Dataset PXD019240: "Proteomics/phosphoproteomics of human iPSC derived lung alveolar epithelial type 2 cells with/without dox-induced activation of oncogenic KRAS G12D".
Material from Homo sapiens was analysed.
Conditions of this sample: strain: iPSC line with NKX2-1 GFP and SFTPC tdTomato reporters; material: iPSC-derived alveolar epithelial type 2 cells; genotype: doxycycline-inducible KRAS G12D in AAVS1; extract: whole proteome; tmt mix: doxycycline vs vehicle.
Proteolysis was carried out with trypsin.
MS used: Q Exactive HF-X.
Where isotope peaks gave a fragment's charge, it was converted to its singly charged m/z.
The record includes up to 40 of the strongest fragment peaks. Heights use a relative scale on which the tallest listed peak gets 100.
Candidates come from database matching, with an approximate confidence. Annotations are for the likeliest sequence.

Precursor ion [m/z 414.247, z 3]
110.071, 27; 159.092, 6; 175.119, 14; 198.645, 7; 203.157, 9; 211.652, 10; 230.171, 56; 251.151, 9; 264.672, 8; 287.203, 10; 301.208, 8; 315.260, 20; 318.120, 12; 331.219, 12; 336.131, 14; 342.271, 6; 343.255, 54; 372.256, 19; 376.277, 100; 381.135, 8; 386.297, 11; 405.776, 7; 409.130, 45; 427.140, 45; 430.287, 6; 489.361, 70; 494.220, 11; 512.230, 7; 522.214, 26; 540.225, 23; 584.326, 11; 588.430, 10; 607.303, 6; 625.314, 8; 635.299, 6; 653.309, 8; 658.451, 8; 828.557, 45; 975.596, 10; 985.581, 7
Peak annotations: 110.071 = immonium H; 230.171 = tag ion; 251.151 = int(HL); 376.277 = y1; 409.130 = b3-H2O; 427.140 = b3; 489.361 = y2; 512.230 = a4; 522.214 = b4-H2O; 540.225 = b4; 588.430 = y3; 625.314 = a5; 635.299 = b5-H2O; 653.309 = b5
Best match: EC[+57.0215]HLLVLK[+229.1629] (confidence 0.99)
PTMs: carbamidomethylation on C2 and a TMT 6/10/11-plex tag on K8; Monoisotopic mass: 1239.7212 Da; Bonds covered: 5 of 7; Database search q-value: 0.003; From protein: CCR4-NOT transcription complex subunit 1 (CNOT1, A5YKK6); Residues: 1686-1693; Precursor neutral mass: 1239.719 Da; Stretches of unproven order: E1-H3